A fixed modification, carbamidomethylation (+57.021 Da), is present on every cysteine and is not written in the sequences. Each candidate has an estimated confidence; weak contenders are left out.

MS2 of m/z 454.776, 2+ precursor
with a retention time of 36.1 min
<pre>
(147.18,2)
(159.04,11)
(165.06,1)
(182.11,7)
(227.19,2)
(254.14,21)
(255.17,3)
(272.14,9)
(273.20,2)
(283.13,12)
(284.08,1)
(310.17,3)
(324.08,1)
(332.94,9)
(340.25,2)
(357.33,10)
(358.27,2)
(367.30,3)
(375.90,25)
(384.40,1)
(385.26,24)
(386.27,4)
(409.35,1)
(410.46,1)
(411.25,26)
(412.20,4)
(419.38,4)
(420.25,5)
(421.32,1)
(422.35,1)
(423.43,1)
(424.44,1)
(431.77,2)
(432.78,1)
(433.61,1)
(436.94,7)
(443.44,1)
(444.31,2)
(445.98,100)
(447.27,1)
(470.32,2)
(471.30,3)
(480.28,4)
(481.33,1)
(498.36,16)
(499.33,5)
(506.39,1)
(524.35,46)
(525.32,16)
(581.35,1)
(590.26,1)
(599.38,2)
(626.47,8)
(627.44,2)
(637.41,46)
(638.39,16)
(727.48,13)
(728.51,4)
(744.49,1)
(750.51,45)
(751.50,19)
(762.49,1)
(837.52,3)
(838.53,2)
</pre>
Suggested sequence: ASLLLKTY
Estimated confidence: 99%
Molecular formula: C43H73N9O12 | Calculated monoisotopic mass: 907.5379 Da | Explained intensity: 87% | Backbone bonds with an ion: 7 of 7 | Neutral mass: 907.537 Da | Cleavage: one end was not made by the enzyme | Residues the ladder does not order: none
Interpreted peaks:
- 159.04: b2
- 182.11: y1
- 254.14: b3-H2O
- 272.14: b3
- 283.13: y2
- 310.17: y5-H2O 2+
- 367.30: b4-H2O
- 375.90: y6 2+
- 385.26: b4
- 386.27: b4 M+1
- 411.25: y3
- 412.20: y3 M+1
- 419.38: y7 2+
- 445.98: precursor-H2O 2+
- 470.32: a5
- 480.28: b5-H2O
- 481.33: b5-H2O M+1
- 498.36: b5
- 499.33: b5 M+1
- 524.35: y4
- 525.32: y4 M+1
- 626.47: b6
- 627.44: b6 M+1
- 637.41: y5
- 638.39: y5 M+1
- 727.48: b7
- 728.51: b7 M+1
- 750.51: y6
- 751.50: y6 M+1
- 837.52: y7
- 838.53: y7 M+1

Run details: Sample details: run type: standard; material: synthetic tryptic peptide pool. Note that the data were acquired on Orbitrap Fusion ETD with CID fragmentation. MS2 resolution: low (0.5 m/z tolerance). Sample: chemically synthesised peptides.